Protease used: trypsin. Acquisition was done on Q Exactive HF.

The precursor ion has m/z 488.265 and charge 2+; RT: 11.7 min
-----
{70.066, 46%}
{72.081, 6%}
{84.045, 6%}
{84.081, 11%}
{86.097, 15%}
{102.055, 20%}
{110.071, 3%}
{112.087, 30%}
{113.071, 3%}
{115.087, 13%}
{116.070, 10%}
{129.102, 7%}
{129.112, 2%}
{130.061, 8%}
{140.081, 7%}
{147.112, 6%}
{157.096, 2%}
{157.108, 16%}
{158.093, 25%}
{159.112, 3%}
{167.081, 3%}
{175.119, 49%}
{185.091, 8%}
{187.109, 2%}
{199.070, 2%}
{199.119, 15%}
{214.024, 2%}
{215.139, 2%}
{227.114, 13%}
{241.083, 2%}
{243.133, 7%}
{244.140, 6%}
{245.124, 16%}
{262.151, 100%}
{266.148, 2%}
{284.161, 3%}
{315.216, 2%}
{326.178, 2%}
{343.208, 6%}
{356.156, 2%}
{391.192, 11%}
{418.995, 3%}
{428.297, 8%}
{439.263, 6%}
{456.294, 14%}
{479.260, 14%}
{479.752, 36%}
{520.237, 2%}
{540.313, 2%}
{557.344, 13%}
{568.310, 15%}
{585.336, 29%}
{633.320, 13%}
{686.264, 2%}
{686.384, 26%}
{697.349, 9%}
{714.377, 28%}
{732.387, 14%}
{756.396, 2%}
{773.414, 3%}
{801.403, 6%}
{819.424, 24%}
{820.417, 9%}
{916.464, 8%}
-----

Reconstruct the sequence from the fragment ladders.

Precursor m/z 488.265, charge 2+, neutral mass 974.515 Da.

y series, read from the C-terminus, beginning at water plus a proton (19.018):
y1 175.119: +156.101 = R
y2 262.151: +87.032 = S
y3 391.192: +129.041 = E
y4 520.237: +129.045 = E
y5 633.320: +113.083 = L/I
y6 732.387: +99.067 = V
y7 819.424: +87.037 = S
Going from the last y ion to the whole peptide (MH+): 156.10 = R

b series, N-terminal residue first, counted from a proton (1.007):
b2 244.140: +243.133 = possibly D + K, or R + S
b3 343.208: +99.068 = V
b4 456.294: +113.086 = L/I
b5 585.336: +129.042 = E
b6 714.377: +129.041 = E
b7 801.403: +87.026 = S
Delta mass, final b ion to full peptide (MH+ minus water): 156.11 = R

The sequence assigned to this spectrum is RSVLEESR, and its computed mass is 974.515 Da. The ladders do not distinguish L from I.

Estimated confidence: 0.99
Peak annotations:
mz,ion
262.151,y2
175.119,y1
479.752,prec-NH3(2+)
112.087,Imm-R-NH3
585.336,b5
714.377,b6
686.384,a6
158.093,y1-NH3
819.424,y7
102.055,Imm-E
157.108,y1-H2O
245.124,y2-NH3
568.310,b5-NH3
86.097,Imm-L/I
732.387,y6
456.294,b4
479.260,prec-H2O(2+)
227.114,b2-NH3
633.320,y5
557.344,a5
391.192,y3
697.349,b6-NH3
428.297,a4
243.133,int(LE)
343.208,b3
801.403,b7
84.045,Imm-E-H2O
72.081,Imm-V
439.263,b4-NH3
244.140,b2
773.414,a7
159.112,int(SV-CO)
215.139,int(LE-CO)
520.237,y4
315.216,a3
187.109,int(SV)
129.112,a1